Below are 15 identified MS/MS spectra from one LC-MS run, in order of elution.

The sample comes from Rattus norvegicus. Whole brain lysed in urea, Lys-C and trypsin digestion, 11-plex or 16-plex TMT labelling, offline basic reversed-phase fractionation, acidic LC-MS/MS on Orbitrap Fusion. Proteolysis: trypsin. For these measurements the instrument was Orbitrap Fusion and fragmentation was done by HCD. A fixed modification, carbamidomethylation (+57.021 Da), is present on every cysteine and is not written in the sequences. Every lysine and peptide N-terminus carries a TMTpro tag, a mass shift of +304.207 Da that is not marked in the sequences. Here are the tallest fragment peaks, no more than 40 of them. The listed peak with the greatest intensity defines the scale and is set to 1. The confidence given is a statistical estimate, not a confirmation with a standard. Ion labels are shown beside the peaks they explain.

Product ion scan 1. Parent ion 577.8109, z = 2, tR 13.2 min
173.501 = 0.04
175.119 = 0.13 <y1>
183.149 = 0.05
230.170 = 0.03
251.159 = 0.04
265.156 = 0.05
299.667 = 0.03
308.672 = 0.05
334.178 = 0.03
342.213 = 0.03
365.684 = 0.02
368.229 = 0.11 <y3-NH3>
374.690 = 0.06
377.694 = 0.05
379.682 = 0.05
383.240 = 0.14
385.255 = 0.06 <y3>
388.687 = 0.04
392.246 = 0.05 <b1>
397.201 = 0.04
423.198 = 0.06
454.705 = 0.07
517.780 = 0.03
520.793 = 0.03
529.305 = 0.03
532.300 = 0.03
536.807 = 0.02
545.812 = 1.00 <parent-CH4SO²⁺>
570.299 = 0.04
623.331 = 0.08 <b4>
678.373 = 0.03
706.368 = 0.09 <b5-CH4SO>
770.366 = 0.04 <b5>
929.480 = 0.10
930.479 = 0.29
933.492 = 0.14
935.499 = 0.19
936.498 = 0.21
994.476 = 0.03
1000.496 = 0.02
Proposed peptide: SSSGM[Oxidation]PIR (90%)
Bond coverage: 4 of 7; Measured neutral mass: 1153.607 Da

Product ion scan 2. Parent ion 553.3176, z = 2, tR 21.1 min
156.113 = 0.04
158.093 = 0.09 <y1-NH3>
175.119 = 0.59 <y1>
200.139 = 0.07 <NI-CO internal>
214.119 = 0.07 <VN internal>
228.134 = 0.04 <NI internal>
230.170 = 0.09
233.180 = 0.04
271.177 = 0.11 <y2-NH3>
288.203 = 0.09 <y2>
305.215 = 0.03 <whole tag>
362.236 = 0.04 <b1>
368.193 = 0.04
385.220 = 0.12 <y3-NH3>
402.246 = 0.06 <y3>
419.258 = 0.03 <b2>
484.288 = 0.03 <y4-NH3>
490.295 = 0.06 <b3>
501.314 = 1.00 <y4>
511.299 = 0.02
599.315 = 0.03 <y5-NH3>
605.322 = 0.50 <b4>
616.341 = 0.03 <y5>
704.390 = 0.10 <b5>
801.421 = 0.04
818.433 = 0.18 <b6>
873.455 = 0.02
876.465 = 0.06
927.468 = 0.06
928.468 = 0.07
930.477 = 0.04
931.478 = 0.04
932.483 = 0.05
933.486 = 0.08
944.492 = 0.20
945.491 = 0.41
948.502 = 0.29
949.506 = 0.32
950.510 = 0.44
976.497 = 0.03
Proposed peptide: GGADVNIR (99%)
Bond coverage: 7 of 7; Measured neutral mass: 1104.621 Da

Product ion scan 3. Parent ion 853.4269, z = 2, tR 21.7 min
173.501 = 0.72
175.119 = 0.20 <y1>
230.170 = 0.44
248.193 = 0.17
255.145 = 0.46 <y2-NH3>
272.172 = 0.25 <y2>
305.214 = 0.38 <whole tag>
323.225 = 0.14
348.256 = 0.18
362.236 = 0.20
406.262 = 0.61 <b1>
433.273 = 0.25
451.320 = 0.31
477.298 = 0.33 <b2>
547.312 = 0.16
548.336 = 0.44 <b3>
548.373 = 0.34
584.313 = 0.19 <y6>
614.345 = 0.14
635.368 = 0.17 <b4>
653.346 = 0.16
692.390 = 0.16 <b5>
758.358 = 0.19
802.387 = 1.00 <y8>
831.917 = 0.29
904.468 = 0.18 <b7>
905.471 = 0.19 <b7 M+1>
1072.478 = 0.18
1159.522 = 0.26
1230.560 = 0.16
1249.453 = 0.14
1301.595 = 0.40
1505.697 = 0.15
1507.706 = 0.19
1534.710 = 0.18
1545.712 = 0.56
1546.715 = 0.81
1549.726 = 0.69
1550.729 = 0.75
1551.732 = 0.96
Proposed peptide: TAASGPDSMGGPTPR (99%)
Bond coverage: 9 of 14; Measured neutral mass: 1704.839 Da

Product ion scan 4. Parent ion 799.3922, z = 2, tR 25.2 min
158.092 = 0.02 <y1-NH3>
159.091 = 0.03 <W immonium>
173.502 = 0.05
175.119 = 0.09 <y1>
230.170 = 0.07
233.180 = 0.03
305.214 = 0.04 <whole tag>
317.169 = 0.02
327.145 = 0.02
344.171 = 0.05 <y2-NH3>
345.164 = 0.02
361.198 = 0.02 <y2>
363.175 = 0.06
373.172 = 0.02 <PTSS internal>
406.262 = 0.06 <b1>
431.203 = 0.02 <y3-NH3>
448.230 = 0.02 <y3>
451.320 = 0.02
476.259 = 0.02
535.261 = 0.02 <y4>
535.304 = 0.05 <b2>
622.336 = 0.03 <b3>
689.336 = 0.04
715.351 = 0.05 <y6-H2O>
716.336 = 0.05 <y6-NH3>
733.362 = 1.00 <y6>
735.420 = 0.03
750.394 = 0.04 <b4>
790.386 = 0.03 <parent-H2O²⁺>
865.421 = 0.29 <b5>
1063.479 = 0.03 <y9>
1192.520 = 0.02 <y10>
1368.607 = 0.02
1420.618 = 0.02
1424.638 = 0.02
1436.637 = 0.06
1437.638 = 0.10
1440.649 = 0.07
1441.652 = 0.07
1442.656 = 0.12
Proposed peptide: TESQDPTSSWR (99%)
Bond coverage: 9 of 10; Measured neutral mass: 1596.770 Da

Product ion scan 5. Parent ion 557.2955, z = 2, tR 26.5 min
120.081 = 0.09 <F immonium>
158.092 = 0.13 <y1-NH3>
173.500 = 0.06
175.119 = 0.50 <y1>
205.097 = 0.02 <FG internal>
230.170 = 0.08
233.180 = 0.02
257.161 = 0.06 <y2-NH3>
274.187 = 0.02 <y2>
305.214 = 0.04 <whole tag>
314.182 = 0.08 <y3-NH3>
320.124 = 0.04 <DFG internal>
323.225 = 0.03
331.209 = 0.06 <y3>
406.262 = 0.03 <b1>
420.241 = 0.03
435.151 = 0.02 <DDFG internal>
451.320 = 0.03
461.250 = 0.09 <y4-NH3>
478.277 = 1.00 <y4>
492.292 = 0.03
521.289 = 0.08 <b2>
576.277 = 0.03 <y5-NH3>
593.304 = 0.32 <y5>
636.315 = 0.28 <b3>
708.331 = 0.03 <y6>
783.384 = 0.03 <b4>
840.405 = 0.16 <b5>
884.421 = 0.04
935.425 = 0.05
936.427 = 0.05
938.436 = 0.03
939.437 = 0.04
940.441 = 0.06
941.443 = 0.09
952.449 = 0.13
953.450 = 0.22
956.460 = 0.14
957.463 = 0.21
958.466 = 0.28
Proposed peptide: TDDFGVR (99%)
Bond coverage: 6 of 6; Measured neutral mass: 1112.576 Da

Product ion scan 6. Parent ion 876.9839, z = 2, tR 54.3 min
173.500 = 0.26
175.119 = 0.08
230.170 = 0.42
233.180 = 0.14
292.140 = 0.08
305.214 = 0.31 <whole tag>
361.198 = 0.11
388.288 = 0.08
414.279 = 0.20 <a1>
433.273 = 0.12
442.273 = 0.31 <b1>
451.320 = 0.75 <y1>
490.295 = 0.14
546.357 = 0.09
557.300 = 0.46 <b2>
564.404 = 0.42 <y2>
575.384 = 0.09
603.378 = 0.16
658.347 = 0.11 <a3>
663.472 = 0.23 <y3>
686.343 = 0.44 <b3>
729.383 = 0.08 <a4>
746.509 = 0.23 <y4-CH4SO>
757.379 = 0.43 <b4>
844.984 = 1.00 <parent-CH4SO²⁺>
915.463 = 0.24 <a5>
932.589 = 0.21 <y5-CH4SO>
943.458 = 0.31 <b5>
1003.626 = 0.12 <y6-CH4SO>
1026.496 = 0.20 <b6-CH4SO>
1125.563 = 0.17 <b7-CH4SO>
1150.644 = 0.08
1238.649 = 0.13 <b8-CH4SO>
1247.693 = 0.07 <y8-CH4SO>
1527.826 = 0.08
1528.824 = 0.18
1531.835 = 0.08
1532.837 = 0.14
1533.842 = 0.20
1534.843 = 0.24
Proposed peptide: HDEAWM[Oxidation]VLK (99%)
Bond coverage: 8 of 8; Measured neutral mass: 1751.953 Da

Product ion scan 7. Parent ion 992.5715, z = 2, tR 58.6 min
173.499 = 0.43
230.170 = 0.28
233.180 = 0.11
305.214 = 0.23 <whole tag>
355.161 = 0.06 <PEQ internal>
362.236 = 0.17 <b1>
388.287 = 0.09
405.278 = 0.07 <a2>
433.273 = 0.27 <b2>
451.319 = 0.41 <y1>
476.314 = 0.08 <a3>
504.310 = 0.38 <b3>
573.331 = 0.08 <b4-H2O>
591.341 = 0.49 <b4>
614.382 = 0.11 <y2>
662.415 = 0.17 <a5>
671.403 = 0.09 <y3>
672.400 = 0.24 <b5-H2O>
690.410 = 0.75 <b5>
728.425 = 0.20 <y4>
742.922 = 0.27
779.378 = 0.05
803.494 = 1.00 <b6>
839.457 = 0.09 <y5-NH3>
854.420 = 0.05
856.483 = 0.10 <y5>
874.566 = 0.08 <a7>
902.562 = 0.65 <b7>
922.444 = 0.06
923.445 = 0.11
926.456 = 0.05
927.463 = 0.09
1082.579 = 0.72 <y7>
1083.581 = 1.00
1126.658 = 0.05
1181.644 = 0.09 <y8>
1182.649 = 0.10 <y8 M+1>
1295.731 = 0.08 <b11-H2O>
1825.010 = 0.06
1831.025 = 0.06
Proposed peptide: GAASVLVPEQGGYK (99%)
Bond coverage: 12 of 13; Measured neutral mass: 1983.128 Da

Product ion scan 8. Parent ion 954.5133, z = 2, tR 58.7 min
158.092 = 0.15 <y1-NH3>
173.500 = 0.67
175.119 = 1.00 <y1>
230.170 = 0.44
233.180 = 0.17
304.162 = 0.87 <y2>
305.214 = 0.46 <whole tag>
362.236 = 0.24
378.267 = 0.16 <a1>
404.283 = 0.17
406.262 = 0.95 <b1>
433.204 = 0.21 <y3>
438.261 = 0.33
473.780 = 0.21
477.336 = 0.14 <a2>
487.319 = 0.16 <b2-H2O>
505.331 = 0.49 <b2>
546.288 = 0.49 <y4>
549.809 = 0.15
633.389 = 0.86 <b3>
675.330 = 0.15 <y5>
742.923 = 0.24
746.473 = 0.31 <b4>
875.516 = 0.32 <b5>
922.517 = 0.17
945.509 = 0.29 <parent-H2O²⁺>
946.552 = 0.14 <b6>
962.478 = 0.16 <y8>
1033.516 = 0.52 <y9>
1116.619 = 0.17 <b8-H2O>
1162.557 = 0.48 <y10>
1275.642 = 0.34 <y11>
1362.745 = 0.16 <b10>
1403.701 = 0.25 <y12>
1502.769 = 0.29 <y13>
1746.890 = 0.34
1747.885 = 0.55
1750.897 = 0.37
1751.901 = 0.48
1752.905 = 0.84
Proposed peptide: TVQIEASTVEIEER (99%)
Bond coverage: 11 of 13; Measured neutral mass: 1907.012 Da

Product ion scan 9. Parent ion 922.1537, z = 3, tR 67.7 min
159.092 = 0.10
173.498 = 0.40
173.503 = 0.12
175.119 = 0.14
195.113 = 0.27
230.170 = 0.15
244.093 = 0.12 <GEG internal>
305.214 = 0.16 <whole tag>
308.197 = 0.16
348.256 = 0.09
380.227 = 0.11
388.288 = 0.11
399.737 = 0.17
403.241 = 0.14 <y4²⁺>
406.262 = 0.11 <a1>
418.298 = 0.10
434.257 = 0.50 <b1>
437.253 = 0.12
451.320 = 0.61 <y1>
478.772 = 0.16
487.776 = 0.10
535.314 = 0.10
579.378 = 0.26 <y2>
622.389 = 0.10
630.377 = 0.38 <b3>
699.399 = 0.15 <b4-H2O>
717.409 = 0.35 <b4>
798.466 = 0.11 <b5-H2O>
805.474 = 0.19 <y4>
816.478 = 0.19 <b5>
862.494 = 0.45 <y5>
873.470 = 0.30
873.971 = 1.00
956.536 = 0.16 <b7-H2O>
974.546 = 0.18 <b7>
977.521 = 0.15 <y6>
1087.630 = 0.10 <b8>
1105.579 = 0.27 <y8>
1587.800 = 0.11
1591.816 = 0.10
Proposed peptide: EPVSVGTLSEGEGLGADGPEQK (99%)
Bond coverage: 12 of 21; Measured neutral mass: 2763.439 Da

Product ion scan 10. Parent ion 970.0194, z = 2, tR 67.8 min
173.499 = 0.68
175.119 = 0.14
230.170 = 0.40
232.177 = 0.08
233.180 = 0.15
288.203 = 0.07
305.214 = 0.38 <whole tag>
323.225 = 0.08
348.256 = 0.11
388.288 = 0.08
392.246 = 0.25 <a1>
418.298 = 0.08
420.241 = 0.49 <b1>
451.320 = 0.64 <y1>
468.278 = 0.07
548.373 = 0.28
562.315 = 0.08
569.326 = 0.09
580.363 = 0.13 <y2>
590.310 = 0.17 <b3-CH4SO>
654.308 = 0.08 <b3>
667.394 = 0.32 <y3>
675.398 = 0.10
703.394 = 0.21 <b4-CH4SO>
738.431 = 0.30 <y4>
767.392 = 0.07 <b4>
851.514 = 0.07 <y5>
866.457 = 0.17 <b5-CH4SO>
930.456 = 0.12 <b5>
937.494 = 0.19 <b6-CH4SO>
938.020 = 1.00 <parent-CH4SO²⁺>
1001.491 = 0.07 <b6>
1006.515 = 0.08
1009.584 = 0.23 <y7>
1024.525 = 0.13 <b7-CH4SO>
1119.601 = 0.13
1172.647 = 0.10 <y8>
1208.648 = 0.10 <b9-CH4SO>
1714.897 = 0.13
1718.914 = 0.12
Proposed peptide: DM[Oxidation]SLYASLASEK (99%)
Bond coverage: 10 of 11; Measured neutral mass: 1938.024 Da

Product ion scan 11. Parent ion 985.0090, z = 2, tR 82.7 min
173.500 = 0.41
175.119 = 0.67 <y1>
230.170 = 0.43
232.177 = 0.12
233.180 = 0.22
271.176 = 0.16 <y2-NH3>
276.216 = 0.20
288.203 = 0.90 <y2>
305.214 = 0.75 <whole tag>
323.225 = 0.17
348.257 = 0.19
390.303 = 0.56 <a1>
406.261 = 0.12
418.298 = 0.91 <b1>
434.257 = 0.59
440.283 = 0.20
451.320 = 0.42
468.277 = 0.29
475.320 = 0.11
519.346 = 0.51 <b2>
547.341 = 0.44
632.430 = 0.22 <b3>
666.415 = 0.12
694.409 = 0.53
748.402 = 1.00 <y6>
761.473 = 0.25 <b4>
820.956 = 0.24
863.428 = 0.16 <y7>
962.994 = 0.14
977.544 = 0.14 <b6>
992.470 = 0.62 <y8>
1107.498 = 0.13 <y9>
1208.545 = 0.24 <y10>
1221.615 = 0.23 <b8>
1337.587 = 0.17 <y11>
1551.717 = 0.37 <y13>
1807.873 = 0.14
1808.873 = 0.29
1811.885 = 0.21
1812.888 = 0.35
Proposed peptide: ITLETDEDMVTEIR (99%)
Bond coverage: 10 of 13; Measured neutral mass: 1968.003 Da

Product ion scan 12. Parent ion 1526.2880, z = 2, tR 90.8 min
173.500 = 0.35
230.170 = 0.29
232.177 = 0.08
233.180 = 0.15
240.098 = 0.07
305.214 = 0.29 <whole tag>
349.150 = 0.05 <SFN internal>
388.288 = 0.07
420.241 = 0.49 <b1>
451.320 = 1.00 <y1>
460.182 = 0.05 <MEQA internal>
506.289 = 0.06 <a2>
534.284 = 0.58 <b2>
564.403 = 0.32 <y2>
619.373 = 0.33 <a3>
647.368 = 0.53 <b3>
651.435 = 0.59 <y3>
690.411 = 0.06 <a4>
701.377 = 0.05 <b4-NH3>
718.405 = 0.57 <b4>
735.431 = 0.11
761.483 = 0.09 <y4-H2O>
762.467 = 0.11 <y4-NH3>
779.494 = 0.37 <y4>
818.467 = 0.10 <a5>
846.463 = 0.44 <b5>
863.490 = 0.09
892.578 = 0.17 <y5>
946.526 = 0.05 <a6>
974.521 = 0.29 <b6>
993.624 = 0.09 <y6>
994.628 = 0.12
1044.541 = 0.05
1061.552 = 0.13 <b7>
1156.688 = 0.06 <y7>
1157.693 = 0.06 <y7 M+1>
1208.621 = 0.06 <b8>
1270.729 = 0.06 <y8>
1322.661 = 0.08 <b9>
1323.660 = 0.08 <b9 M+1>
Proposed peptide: DNLAQQSFNMEQANYTIQSLK (99%)
Bond coverage: 17 of 20; Measured neutral mass: 3050.561 Da

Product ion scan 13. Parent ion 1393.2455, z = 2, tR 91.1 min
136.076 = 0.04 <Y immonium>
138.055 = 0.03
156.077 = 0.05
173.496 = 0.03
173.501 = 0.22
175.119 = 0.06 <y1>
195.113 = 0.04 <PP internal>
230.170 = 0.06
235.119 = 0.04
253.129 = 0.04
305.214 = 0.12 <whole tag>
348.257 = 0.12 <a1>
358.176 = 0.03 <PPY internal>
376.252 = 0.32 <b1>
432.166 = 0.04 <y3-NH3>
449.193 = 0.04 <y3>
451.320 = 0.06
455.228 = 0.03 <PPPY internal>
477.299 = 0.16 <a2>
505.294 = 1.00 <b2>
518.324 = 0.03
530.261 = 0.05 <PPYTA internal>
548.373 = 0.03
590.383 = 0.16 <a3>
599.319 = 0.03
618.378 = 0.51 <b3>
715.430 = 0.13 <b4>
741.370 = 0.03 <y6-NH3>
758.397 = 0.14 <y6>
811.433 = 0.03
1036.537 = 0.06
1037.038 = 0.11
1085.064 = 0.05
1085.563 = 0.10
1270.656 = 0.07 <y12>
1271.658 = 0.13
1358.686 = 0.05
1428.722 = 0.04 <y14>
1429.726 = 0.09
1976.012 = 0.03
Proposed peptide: AELPPPYTAIASPGTSGIPVINCR (90%)
Bond coverage: 9 of 23; Measured neutral mass: 2784.476 Da

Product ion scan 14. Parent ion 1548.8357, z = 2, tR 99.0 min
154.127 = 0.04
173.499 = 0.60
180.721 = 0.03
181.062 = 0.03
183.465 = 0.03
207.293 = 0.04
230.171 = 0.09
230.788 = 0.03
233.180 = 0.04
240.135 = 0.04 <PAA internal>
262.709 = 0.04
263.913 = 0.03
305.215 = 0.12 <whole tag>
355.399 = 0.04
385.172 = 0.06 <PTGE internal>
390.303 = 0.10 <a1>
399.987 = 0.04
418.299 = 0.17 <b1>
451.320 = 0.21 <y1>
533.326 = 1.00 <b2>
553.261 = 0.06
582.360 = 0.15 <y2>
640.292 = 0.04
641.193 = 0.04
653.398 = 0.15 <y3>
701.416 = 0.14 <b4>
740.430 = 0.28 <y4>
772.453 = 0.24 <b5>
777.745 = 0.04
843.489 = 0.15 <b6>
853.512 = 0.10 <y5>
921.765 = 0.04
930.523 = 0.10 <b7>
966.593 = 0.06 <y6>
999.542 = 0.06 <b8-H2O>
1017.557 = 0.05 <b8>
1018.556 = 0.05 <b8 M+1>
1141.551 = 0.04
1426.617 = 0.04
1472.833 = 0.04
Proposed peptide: LDPAAASSPTGESVISVDELISAMK (99%)
Bond coverage: 13 of 24; Measured neutral mass: 3095.657 Da

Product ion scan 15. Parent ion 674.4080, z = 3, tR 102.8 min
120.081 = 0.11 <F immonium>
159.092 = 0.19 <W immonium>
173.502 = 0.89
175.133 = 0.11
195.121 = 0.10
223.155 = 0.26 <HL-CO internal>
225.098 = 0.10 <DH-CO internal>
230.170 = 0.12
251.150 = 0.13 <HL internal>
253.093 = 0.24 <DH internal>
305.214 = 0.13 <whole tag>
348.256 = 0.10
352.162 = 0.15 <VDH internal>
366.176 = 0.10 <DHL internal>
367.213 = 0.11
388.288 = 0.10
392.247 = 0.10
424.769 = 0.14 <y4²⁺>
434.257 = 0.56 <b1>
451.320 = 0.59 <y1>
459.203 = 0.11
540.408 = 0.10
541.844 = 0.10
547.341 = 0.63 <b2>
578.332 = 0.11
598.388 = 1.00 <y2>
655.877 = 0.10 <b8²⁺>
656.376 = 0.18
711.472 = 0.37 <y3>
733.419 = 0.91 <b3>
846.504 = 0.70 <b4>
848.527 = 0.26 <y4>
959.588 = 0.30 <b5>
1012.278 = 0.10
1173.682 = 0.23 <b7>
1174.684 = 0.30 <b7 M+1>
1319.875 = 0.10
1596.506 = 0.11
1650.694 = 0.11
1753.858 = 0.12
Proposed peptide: EIWLLVDHLFK (99%)
Bond coverage: 9 of 10; Measured neutral mass: 2020.202 Da